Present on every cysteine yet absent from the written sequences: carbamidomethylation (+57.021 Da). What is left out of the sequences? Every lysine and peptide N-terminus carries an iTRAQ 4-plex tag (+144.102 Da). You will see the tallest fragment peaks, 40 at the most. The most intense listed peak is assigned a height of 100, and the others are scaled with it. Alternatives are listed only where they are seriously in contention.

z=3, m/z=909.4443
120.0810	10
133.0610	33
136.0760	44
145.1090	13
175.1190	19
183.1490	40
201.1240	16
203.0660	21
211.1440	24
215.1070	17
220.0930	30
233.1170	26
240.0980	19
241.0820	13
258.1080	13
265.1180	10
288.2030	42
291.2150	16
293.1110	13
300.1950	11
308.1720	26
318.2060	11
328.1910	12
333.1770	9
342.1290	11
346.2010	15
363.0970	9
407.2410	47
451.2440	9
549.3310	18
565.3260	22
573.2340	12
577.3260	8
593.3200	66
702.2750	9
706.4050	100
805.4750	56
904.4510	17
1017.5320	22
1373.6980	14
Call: YVWLVYEQEQPLSCDEPILSN
Probability: 0.90
Calculated mass: 2725.3067 Da | Matched intensity: 70% | Organism: Mus musculus | Precursor neutral mass: 2725.311 Da | Order taken from the database: Y6-I18
Interpreted peaks: 133.0610 y(1) | 136.0760 Y immonium | 145.1090 whole tag | 183.1490 internal-PL-28 | 201.1240 internal-LS | 203.0660 y(2)-17 | 211.1440 internal-PL | 220.0930 y(2) | 240.0980 internal-EQ-18 | 258.1080 internal-EQ | 265.1180 internal-YE-28 | 293.1110 internal-YE | 308.1720 b(1) | 333.1770 y(3) | 342.1290 internal-DEP | 363.0970 internal-SCD | 407.2410 b(2) | 565.3260 a(3) | 573.2340 internal-PLSCD | 593.3200 b(3) | 702.2750 internal-PLSCDE | 706.4050 b(4) | 805.4750 b(5)

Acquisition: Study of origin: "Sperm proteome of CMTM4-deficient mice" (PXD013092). Taxonomy: Mus musculus. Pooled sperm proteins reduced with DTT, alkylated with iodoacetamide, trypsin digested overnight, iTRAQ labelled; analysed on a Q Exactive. Experimental condition: material: sperm; itraq mix: Cmtm4 knockout and wild type. enzyme=trypsin. Acquisition was done on Q Exactive.